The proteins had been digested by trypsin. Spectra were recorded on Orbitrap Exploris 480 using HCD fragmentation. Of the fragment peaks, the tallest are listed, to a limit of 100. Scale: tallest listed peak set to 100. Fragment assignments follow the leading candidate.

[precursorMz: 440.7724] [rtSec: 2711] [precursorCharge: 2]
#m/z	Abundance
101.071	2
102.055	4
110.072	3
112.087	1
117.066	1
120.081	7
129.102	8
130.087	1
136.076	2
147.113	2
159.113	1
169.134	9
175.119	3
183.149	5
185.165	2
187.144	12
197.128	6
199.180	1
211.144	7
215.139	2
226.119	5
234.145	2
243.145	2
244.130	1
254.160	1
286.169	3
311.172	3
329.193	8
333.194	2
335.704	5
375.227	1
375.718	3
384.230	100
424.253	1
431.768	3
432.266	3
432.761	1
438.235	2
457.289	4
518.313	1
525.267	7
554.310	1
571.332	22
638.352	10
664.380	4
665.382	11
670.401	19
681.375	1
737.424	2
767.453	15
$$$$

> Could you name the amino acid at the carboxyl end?
R, that is, arginine.

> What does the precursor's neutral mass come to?
879.530 Da, the result of (m/z minus 1.00728) times 2.

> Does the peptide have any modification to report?
None.

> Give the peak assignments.
ion	m/z
y1 +R	175.119
y3 +PG	329.193
y4 +K	457.289
y5 +N	571.332
y5^2	286.169
y6 +V	670.401
y6^2	335.704
y7 +P	767.453
y7^2	384.230
b2 +IP	211.144
b4 +VN	424.253
y5-17	554.310
y7-17^2	375.718
a2	183.149
p-18^2	431.768
int PV-28	169.134
int PV	197.128
int NK	243.145
int PVN	311.172
R-17 immonium	112.087
p-18^2 iso1	432.266

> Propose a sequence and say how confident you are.
* IPVNKPGR [very high, 99%]

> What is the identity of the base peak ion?
The peak at m/z 384.230 comes from y7^2, that is, the last 7 residues (PVNKPGR), charge 2+.

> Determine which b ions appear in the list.
b2 and b4.